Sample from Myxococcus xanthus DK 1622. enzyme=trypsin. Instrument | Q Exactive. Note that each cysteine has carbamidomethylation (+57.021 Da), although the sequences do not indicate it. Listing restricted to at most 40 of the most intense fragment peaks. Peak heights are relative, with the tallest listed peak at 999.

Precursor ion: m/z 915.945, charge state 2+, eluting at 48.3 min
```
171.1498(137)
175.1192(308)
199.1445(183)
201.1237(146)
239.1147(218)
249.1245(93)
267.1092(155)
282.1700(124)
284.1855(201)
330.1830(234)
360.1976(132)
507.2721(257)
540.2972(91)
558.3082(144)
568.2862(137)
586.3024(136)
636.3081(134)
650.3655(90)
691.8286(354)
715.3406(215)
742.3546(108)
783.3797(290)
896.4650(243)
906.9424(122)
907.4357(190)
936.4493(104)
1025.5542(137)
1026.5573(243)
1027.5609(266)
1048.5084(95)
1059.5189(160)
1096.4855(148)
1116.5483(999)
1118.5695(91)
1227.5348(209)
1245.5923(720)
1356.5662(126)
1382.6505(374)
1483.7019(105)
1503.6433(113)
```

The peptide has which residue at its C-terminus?
Arginine, i.e. R.

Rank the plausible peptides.
LSFTHEGYLFEFGQR 99%

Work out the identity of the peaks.
y1 = 175.1192 | y3 = 360.1976 | y4 = 507.2721 | y5 = 636.3081 | y6 = 783.3797 | y7 = 896.4650 | y8 = 1059.5189 | y9 = 1116.5483 | y10 = 1245.5923 | y11 = 1382.6505 | y11 2+ = 691.8286 | y12 = 1483.7019 | y12 2+ = 742.3546 | b2 = 201.1237 | b5 = 586.3024 | b6 = 715.3406 | b9 = 1048.5084 | b3-H2O = 330.1830 | b5-H2O = 568.2862 | a5 = 558.3082 | precursor-H2O 2+ = 906.9424 | precursor-NH3 2+ = 907.4357 | int TH = 239.1147 | int FT = 249.1245 | int HE = 267.1092

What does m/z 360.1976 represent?
m/z 360.1976 is labelled y3, which refers to the last 3 residues (GQR), charge 1+.